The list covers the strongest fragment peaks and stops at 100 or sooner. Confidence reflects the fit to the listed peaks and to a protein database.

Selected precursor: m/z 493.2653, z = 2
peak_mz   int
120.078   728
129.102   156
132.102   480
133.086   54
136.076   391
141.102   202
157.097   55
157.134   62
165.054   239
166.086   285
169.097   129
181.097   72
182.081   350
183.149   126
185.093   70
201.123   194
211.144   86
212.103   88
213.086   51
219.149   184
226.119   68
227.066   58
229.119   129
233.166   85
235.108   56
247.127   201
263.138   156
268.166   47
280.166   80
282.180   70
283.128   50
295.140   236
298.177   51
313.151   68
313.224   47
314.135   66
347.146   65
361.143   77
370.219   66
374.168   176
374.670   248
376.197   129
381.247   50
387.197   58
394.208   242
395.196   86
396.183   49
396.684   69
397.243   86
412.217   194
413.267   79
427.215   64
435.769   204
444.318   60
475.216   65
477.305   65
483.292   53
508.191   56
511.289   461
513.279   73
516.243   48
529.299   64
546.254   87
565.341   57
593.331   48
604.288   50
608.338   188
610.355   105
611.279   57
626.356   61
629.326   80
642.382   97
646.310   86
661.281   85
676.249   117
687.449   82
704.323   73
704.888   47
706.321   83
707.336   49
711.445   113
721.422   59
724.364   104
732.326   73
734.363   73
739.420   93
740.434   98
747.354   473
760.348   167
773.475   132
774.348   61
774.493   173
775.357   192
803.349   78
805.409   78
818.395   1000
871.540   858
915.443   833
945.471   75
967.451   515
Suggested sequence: NPTVVVEDL
Certainty: 0.99
Modifications: none | Elemental formula: C43H72N10O16 | Monoisotopic mass: 984.5128 Da | Bond coverage: 7 of 8 | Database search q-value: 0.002 | Protein: Arf-GAP with coiled-coil, ANK repeat and PH domain-containing protein 2 (ACAP2, Q15057) | Measured neutral mass: 984.516 Da
Marked peaks:
m/z 132.102: y1
m/z 247.127: y2
m/z 212.103: b2
m/z 313.151: b3
m/z 412.217: b4
m/z 511.289: b5
m/z 610.355: b6
m/z 229.119: y2-H2O
m/z 295.140: b3-H2O
m/z 394.208: b4-H2O
m/z 395.196: b4-NH3
m/z 593.331: b6-NH3
m/z 483.292: a5

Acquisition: Biological source: Homo sapiens. The sample: strain: C1R.B*35:01; material: B-lymphoblastoid cells; genotype: transfected with HLA-B*35:01; treatment: uninfected; extract: HLA class I peptides immunopurified with W6/32 antibody; fraction: pool 9. No protease was added before measurement. The instrument used was Q Exactive.